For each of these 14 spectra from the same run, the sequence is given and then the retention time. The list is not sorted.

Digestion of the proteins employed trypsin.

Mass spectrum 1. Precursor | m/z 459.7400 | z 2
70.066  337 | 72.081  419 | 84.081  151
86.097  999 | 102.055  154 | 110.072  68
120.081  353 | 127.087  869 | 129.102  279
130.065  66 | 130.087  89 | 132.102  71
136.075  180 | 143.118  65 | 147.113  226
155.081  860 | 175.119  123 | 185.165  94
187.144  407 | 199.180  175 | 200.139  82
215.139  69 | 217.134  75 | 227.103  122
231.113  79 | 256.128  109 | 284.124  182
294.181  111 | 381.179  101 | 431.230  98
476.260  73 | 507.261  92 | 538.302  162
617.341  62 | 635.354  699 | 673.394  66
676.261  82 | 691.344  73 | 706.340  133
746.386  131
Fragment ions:
147.113  y1 +K
294.181  y2 +F
538.302  y4 +PF
635.354  y5 +P
431.230  y7(2+) +PE
155.081  b2 +GP
284.124  b3 +E
381.179  b4 +P
129.102  y1-H2O
130.087  y1-NH3
746.386  y6-H2O
127.087  a2
256.128  a3
227.103  internal PE
70.066  Imm-P
84.081  Imm-K-NH3
102.055  Imm-E
120.081  Imm-F
Candidate sequences:
1. GPEPPFFK, very high, 99%
RT: 68.1 min

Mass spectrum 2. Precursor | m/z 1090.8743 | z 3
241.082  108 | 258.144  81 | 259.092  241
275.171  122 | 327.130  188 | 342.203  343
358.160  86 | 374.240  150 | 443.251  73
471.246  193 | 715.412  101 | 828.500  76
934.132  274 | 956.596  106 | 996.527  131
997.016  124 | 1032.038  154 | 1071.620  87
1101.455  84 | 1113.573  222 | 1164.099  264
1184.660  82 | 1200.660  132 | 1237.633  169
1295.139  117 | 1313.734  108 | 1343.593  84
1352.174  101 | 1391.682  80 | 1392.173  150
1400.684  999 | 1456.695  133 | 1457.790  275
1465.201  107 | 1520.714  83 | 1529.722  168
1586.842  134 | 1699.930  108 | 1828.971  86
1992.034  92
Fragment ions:
275.171  y2 +QK
374.240  y3 +V
715.412  y6 +NNI
828.500  y7 +L
956.596  y8 +K
1071.620  y9 +D
1200.660  y10 +E
1313.734  y11 +I
1457.790  y13 +GS
1586.842  y14 +E
1699.930  y15 +L
1828.971  y16 +E
1992.034  y17 +Y
996.527  y17(2+)
1032.038  y18(2+) +A
1113.573  y19(2+) +Y
1164.099  y20(2+) +T
1237.633  y21(2+) +F
1295.139  y22(2+) +D
1352.174  y23(2+) +N
1400.684  y24(2+) +P
1465.201  y25(2+) +E
1529.722  y26(2+) +E
342.203  b3 +LVE
471.246  b4 +E
258.144  y2-NH3
1391.682  y24-H2O(2+)
1392.173  y24-NH3(2+)
1456.695  y25-NH3(2+)
1520.714  y26-H2O(2+)
443.251  a4
241.082  internal EE-H2O
259.092  internal EE
327.130  internal PND
358.160  internal VEE
Candidate sequences:
1. LVEEPNDFTYAYELEGSIEDKLNNIVQK, very high, 99%
RT: 112.2 min

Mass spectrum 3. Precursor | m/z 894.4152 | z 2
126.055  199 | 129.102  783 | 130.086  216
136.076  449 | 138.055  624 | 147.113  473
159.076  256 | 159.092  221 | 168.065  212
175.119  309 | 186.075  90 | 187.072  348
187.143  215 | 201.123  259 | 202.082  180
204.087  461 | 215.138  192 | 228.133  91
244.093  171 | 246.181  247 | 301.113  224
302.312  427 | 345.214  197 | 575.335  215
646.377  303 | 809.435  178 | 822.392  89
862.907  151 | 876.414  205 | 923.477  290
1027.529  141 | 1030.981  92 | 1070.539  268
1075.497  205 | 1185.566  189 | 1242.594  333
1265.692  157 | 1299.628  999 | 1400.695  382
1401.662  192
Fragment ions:
147.113  y1 +K
246.181  y2 +V
575.335  y5 +TDL
646.377  y6 +A
809.435  y7 +Y
923.477  y8 +N
1070.539  y9 +F
1185.566  y10 +D
1242.594  y11 +G
1299.628  y12 +G
1400.695  y13 +T
187.072  b2 +GE
301.113  b3 +N
129.102  y1-H2O
130.086  y1-NH3
159.076  a2
202.082  internal NS
244.093  internal EN
136.076  Imm-Y
Candidate sequences:
1. GENSTGGDFNYATDLVK, high, 90%
RT: 82.7 min

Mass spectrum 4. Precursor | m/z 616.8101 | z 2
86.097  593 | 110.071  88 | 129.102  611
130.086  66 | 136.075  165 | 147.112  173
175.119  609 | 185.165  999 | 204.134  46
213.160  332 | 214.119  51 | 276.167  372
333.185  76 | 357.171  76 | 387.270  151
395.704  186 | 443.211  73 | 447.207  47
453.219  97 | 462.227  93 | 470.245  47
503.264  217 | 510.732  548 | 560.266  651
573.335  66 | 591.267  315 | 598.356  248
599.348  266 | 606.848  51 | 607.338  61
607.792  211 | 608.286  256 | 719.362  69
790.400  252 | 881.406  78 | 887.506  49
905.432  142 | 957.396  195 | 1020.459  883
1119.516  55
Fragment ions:
175.119  y1 +R
333.185  y3 +AS
462.227  y4 +E
591.267  y5 +E
719.362  y6 +K
790.400  y7 +A
395.704  y7(2+)
905.432  y8 +D
453.219  y8(2+)
1020.459  y9 +D
510.732  y9(2+)
1119.516  y10 +V
560.266  y10(2+)
213.160  b2 +IV
443.211  b4 +DD
185.165  a2
607.792  precursor-H2O(2+)
608.286  precursor-NH3(2+)
86.097  Imm-L/I
Candidate sequences:
1. IVDDAKEEASR, very high, 99%
RT: 14.9 min

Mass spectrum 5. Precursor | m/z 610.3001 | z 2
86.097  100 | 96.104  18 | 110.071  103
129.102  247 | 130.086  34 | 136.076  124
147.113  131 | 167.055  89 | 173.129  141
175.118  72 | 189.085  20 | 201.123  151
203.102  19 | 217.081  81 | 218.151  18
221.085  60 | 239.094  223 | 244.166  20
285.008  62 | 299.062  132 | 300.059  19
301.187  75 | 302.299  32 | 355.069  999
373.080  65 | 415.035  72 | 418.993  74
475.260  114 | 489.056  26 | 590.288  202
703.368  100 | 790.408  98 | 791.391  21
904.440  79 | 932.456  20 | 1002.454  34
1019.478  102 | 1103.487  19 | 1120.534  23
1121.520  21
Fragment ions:
175.118  y1 +R
475.260  y5
590.288  y6 +D
703.368  y7 +I
790.408  y8 +S
904.440  y9 +N
1019.478  y10 +D
1120.534  y11 +T
201.123  b2 +VT
1002.454  y10-NH3
1103.487  y11-NH3
173.129  a2
86.097  Imm-L/I
Candidate sequences:
1. VTDNSIDGTAAR, very high, 99%
RT: 25.1 min

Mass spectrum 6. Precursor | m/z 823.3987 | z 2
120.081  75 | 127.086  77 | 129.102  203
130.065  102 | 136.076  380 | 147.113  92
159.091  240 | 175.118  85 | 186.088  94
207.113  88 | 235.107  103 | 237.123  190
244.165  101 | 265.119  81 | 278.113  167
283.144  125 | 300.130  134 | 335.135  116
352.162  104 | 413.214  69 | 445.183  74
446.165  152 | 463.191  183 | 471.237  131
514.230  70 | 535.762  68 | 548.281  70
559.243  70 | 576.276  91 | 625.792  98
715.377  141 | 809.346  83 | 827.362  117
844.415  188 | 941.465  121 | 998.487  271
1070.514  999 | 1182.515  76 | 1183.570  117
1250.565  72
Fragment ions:
147.113  y1 +K
244.165  y2 +P
715.377  y6
844.415  y7 +E
1070.514  y9 +PE
535.762  y9(2+)
278.113  b2 +YN
335.135  b3 +G
463.191  b4 +Q
576.276  b5 +I
129.102  y1-H2O
413.214  y3-NH3
445.183  b4-H2O
446.165  b4-NH3
548.281  a5
186.088  internal GQ
300.130  internal NGQ
136.076  Imm-Y
159.091  Imm-W
Candidate sequences:
1. YNGQIPEEPTSWPK, very high, 99%
RT: 74.4 min

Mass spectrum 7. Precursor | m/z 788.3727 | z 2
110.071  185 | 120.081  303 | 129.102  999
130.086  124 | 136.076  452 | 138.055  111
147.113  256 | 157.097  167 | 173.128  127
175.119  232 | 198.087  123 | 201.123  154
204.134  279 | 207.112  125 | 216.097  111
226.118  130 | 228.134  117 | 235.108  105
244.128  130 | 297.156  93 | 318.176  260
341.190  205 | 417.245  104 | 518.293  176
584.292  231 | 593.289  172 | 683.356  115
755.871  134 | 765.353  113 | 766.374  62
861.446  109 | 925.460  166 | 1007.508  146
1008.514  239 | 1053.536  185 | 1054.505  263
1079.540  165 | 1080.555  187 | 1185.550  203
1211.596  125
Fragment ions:
147.113  y1 +K
204.134  y2 +G
341.190  y3 +H
584.292  y5 +GW
683.356  y6 +V
925.460  y8 +NQ
1054.505  y9 +E
1185.550  y10 +M
157.097  b2 +GV
244.128  b3 +S
130.086  y1-NH3
226.118  b3-H2O
129.102  a2
207.112  internal SF-CO
228.134  internal QV
235.108  internal SF
110.071  Imm-H
120.081  Imm-F
Candidate sequences:
1. GVSFMENQVGWHGK, very high, 99%
RT: 65.4 min

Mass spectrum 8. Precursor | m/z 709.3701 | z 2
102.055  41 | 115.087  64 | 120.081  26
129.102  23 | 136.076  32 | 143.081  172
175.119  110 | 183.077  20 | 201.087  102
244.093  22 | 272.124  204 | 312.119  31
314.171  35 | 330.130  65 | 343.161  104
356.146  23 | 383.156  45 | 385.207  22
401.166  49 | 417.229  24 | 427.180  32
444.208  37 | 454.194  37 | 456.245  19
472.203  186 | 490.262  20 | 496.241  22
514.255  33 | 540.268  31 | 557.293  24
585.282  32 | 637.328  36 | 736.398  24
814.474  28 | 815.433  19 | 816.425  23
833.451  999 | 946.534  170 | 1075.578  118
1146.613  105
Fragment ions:
175.119  y1 +R
490.262  y4 +TVD
637.328  y5 +F
736.398  y6 +V
833.451  y7 +P
417.229  y7(2+)
946.534  y8 +I
1075.578  y9 +E
1146.613  y10 +A
143.081  b2 +AA
272.124  b3 +E
343.161  b4 +A
472.203  b5 +E
585.282  b6 +I
815.433  y7-H2O
816.425  y7-NH3
454.194  b5-H2O
115.087  a2
444.208  a5
557.293  a6
183.077  internal AE-H2O
201.087  internal AE
312.119  internal EAE-H2O
314.171  internal AEI
330.130  internal EAE
401.166  internal AEAE
102.055  Imm-E
120.081  Imm-F
Candidate sequences:
1. AAEAEIPVFTVDR, very high, 99%
RT: 91.7 min

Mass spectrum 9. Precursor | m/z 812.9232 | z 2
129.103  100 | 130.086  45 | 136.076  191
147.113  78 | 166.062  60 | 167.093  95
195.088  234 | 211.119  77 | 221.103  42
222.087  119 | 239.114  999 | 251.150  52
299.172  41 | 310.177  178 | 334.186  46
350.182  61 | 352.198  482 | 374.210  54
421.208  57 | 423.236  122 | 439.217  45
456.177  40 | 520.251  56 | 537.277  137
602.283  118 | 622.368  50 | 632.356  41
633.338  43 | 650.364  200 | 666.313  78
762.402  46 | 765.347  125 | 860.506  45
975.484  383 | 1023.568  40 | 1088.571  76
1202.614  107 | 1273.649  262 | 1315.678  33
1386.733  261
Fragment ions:
147.113  y1 +K
310.177  y2 +Y
439.217  y3 +E
602.283  y4 +Y
765.347  y5 +Y
975.484  y7 +PI
1088.571  y8 +L
1202.614  y9 +N
1273.649  y10 +A
1386.733  y11 +L
762.402  y12(2+) +H
239.114  b2 +TH
352.198  b3 +L
423.236  b4 +A
537.277  b5 +N
650.364  b6 +L
374.210  b7(2+) +P
860.506  b8 +I
1023.568  b9 +Y
1315.678  b11 +YE
129.103  y1-H2O
130.086  y1-NH3
421.208  y3-H2O
221.103  b2-H2O
334.186  b3-H2O
520.251  b5-NH3
632.356  b6-H2O
633.338  b6-NH3
211.119  a2
622.368  a6
251.150  internal HL
299.172  internal LAN
456.177  internal YYE
666.313  internal PIYYE
136.076  Imm-Y
Candidate sequences:
1. THLANLPIYYEYK, very high, 99%
RT: 77.8 min

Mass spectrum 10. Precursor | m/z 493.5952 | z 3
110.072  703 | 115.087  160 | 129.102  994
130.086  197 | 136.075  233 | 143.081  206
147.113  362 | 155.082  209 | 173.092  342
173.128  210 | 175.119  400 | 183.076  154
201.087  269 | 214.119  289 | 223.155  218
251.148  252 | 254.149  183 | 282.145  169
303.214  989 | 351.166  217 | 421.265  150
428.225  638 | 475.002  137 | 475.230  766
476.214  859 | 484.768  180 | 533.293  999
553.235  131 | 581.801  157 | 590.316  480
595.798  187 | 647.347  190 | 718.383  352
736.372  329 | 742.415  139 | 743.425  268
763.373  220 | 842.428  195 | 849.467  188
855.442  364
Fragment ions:
175.119  y1 +R
303.214  y2 +K
647.347  y6
718.383  y7 +A
855.442  y8 +H
428.225  y8(2+)
484.768  y9(2+) +I
533.293  y10(2+) +P
201.087  b2 +EA
581.801  y11-NH3(2+)
183.076  b2-H2O
282.145  b3-H2O
173.092  a2
214.119  internal VN
223.155  internal IH-CO
251.148  internal IH
110.072  Imm-H
Candidate sequences:
1. EAVNPIHAGTADKR, very high, 99%
RT: 19.3 min

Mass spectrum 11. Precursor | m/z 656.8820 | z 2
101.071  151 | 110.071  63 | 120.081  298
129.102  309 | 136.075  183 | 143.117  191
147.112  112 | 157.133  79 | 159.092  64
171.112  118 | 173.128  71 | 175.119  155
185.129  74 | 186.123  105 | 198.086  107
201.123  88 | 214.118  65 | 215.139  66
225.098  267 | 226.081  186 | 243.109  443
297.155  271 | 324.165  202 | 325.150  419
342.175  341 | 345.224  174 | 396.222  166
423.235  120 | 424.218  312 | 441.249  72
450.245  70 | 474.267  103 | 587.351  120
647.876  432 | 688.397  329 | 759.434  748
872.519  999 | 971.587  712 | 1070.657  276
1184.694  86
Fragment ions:
175.119  y1 +R
345.224  y3 +GL
474.267  y4 +E
587.351  y5 +I
688.397  y6 +T
759.434  y7 +A
872.519  y8 +L
971.587  y9 +V
1070.657  y10 +V
1184.694  y11 +N
243.109  b2 +QN
342.175  b3 +V
441.249  b4 +V
225.098  b2-H2O
226.081  b2-NH3
324.165  b3-H2O
325.150  b3-NH3
423.235  b4-H2O
424.218  b4-NH3
101.071  a1
647.876  precursor-H2O(2+)
143.117  internal GL-CO
157.133  internal LA-CO
171.112  internal GL
185.129  internal LA
186.123  internal NV-CO
214.118  internal NV
215.139  internal TI
Candidate sequences:
1. QNVVLATIEGLR, very high, 99%
RT: 105.9 min

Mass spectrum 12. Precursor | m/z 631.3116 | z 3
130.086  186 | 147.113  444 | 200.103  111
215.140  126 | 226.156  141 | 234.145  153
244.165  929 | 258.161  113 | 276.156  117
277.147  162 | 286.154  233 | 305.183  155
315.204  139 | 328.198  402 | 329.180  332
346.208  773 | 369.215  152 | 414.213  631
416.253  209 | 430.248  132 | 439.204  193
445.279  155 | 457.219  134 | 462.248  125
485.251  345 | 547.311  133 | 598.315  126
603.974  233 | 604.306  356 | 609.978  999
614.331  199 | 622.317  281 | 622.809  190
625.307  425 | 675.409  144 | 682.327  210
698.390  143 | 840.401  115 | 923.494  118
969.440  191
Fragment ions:
147.113  y1 +K
234.145  y2 +S
305.183  y3 +A
547.311  y5 +IE
675.409  y6 +K
923.494  y8 +TM(ox)
462.248  y8(2+)
457.219  b4
682.327  b6 +PQ
840.401  b8 +TG
969.440  b9 +E
130.086  y1-NH3
430.248  y8-CH4SO(2+)
439.204  b4-H2O
609.978  precursor-CH4SO(3+)
625.307  precursor-H2O(3+)
Candidate sequences:
1. EGRNPQTGETM(ox)KIEASK, very high, 99%
RT: 15.2 min

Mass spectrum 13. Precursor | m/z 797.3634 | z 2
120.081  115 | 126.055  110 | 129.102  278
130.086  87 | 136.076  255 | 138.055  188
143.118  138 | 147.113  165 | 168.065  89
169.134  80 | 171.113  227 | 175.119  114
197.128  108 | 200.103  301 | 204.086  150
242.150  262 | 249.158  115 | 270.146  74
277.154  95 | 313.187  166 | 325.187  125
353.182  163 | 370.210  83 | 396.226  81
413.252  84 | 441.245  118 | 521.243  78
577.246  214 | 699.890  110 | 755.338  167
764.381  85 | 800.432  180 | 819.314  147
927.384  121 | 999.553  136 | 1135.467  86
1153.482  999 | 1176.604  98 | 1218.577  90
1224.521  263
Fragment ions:
147.113  y1 +K
521.243  y5
755.338  y7 +SF
927.384  y9 +GD
1153.482  y11 +PE
577.246  y11(2+)
1224.521  y12 +A
171.113  b2 +GL
242.150  b3 +A
370.210  b4 +Q
441.245  b5 +A
129.102  y1-H2O
130.086  y1-NH3
1135.467  y11-H2O
353.182  b4-NH3
143.118  a2
413.252  a5
200.103  internal AQ
313.187  internal LAQ
120.081  Imm-F
Candidate sequences:
1. GLAQAPEGDSFADGMK, very high, 99%
RT: 68.2 min

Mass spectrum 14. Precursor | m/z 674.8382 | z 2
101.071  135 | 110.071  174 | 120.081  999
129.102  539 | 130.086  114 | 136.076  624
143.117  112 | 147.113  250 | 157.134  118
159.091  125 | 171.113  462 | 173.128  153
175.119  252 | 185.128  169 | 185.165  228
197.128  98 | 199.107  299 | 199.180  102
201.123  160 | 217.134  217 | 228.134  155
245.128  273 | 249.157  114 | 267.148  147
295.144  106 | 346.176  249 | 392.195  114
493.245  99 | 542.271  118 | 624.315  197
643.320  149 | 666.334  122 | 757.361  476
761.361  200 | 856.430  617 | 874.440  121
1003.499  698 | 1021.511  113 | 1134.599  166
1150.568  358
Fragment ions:
175.119  y1 +R
542.271  y4 +GFY
643.320  y5 +T
757.361  y6 +N
856.430  y7 +V
1003.499  y8 +F
1150.568  y9 +F
624.315  y10(2+) +P
199.107  b2 +TP
346.176  b3 +F
493.245  b4 +F
171.113  a2
217.134  internal PF-CO
245.128  internal PF
267.148  internal FF-CO
295.144  internal FF
392.195  internal PFF
120.081  Imm-F
136.076  Imm-Y
Candidate sequences:
1. TPFFVNTGFYR, very high, 99%
RT: 99.1 min